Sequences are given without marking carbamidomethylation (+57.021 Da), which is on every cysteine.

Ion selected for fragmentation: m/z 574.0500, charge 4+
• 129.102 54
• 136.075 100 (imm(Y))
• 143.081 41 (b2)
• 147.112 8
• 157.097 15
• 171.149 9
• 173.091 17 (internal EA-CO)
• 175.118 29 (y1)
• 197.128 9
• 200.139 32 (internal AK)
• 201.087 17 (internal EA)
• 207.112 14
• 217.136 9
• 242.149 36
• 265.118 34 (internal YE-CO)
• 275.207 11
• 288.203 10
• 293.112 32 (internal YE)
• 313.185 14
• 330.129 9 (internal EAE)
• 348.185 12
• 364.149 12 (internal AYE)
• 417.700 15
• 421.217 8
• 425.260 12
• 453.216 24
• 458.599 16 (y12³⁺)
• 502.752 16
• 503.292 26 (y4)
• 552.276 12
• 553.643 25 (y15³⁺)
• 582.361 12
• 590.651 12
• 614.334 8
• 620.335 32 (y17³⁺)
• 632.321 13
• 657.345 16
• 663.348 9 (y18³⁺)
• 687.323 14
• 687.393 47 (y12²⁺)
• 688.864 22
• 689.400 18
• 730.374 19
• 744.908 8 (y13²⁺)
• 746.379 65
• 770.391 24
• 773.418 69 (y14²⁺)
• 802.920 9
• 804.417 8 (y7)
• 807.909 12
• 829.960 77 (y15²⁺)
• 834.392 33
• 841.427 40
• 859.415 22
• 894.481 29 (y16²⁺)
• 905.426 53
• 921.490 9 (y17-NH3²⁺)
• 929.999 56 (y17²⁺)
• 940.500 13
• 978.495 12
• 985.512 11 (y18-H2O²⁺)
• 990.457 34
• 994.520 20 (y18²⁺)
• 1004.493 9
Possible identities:
- AAYEAELGDARKTLDSVAKER | 99%
Elemental formula: C97H161N29O35 | Error: -0.0 ppm | Explained intensity: 51% | Bond coverage: 11 of 20 | Source protein: Prelamin-A/C (LMNA, P02545) | Species: Homo sapiens | Measured neutral mass: 2292.171 Da | Stretches of unproven order: A10-L14, D15-V17, A18-E20

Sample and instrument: organism=Homo sapiens. Experimental condition: clinical group: histologically normal; time: fetal; material: testis; extract: basic reversed-phase peptide fractionation; method: basic reversed-phase fractionation, LTQ Orbitrap Elite; fraction: 21. The proteins underwent trypsin digestion. The fragmentation method was HCD.